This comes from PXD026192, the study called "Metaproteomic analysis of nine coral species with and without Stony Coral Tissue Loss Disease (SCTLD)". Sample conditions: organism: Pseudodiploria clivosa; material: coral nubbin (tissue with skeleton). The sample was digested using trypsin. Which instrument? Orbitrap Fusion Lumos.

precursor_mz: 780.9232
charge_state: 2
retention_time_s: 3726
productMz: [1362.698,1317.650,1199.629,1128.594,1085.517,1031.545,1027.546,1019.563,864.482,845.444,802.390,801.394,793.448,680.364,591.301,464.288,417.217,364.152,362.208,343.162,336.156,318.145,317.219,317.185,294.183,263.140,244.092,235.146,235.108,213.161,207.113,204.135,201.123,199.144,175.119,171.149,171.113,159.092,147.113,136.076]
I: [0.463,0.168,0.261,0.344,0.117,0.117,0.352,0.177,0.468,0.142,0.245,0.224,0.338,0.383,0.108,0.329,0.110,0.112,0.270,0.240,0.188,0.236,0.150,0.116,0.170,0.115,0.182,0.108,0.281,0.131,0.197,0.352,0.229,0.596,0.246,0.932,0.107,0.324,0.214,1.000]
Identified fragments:
immonium Y 136.076
y1 147.113
LG internal 171.113
a2 171.149
b2 199.144
LS internal 201.123
y2 204.135
YA-CO internal 207.113
YA internal 235.108
VY-CO internal 235.146
VY internal 263.140
y3 317.219
YAT-H2O internal 318.145
YAT internal 336.156
b3 362.208
SEF internal 364.152
y4 464.288
y6 680.364
y7 793.448
y8 864.482
y9 1027.546
y10 1128.594
y11 1199.629
y12 1362.698
Proposed peptides:
1. VVYATYALSEFLGK (0.99)
PTMs: none
Elemental formula: C75H113N15O21
Bond coverage: 11 of 13
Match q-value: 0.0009
Observed mass: 1559.832 Da